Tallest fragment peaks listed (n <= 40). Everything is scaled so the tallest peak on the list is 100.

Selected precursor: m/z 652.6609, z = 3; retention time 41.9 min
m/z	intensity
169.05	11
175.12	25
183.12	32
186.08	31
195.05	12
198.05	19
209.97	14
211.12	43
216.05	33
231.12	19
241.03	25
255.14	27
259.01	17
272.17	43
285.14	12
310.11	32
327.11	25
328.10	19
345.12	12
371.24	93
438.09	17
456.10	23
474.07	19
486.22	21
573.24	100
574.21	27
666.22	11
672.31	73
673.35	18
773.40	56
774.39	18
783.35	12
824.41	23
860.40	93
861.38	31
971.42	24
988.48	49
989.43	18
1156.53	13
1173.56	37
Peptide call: EESQPLVGQQSTVSDVPR
Chance of being right: 0.99
Modifications: none
Chemical formula: C81H134N24O32
Calculated mass: 1954.9596 Da
Intensity explained: 75%
Bonds covered: 12 of 17
Residues whose order the peaks leave open: S3-Q4, P5-V7, G8-Q9
Fragment ions:
169.05	11	?
175.12	25	y1
183.12	32	?
186.08	31	y3^2
195.05	12	?
198.05	19	?
209.97	14	?
211.12	43	?
216.05	33	?
231.12	19	a2
241.03	25	b2-H2O
255.14	27	y2-NH3
259.01	17	b2
272.17	43	y2
285.14	12	?
310.11	32	?
327.11	25	?
328.10	19	?
345.12	12	?
371.24	93	y3
438.09	17	?
456.10	23	b4-H2O
474.07	19	b4
486.22	21	y4
573.24	100	y5
574.21	27	y5+i
666.22	11	b6-H2O
672.31	73	y6
673.35	18	y6+i
773.40	56	y7
774.39	18	y7+i
783.35	12	b7
824.41	23	?
860.40	93	y8
861.38	31	y8+i
971.42	24	y9-NH3
988.48	49	y9
989.43	18	y9+i
1156.53	13	y11-NH3
1173.56	37	y11

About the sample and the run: Protease: trypsin. Fragmentation by HCD. MS2 resolution: low (0.5 m/z tolerance).